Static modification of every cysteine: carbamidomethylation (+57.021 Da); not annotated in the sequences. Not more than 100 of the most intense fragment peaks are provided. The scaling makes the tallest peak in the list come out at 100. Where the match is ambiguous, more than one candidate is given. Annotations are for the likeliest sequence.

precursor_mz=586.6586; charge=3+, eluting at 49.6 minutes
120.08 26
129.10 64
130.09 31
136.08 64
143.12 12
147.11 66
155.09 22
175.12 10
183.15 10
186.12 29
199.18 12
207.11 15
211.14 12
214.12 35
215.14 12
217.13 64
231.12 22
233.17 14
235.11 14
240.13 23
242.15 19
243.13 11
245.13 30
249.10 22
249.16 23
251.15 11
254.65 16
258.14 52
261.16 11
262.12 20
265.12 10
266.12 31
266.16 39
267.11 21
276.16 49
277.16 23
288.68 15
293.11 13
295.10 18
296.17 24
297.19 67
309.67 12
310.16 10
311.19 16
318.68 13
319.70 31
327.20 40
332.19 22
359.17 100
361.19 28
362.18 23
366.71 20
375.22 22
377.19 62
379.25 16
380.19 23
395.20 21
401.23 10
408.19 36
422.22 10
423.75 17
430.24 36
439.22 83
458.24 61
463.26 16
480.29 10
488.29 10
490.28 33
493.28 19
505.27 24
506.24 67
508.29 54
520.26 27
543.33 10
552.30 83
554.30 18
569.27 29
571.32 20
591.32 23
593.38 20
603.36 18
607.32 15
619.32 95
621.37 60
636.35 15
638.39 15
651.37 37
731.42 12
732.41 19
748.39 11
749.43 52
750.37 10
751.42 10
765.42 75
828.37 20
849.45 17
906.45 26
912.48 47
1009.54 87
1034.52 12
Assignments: y_1 147.11, y_2 276.16, y_3 439.22, y_4 552.30, y_5 651.37, y_6 765.42, y_7 912.48, y_8 1009.54, y_8^2 505.27, b_2 266.16, b_3 395.20, b_4 508.29, b_4^2 254.65, b_5 621.37, b_5^2 311.19, b_6 749.43, b_6^2 375.22, b_7^2 423.75, b_9^2 554.30, y_1-H2O 129.10, y_1-NH3 130.09, y_2-H2O 258.14, y_6-NH3 748.39, b_3-H2O 377.19, b_4-H2O 490.28, b_5-H2O 603.36, b_6-H2O 731.42, b_6-NH3 732.41, b_6-NH3^2 366.71, a_4 480.29, a_5 593.38, internal NV-CO 186.12, internal NV 214.12, internal EL-CO 215.14, internal PF-CO 217.13, internal LQ 242.15, internal EL 243.13, internal PF 245.13, internal HE-H2O 249.10, internal LY-CO 249.16, internal FN 262.12, internal YE-CO 265.12, internal HE 267.11, internal LY 277.16, internal YE 293.11, internal NVL 327.20, internal PFN 359.17, internal FNV 361.19, internal HEL-H2O 362.18, internal HEL 380.19, internal PFNV 458.24, internal HELL 493.28, internal PFNVL 571.32, imm(F) 120.08, imm(Y) 136.08
Suggested sequence: KHELLQPFNVLYEK
How sure: 98%
Precursor mass error: +1.6 ppm
Share of listed intensity explained: 67%
Protein: Proliferation-associated protein 2G4 (PA2G4, Q9UQ80)
Protein positions: 298-311
Protein's organism: Homo sapiens
Order taken from the database: K1-H2

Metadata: Derived from Homo sapiens. The sample: clinical group: histologically normal; time: adult; material: monocytes; extract: basic reversed-phase peptide fractionation; method: basic reversed-phase fractionation, LTQ Orbitrap Elite; fraction: 03. Dissociation method: HCD.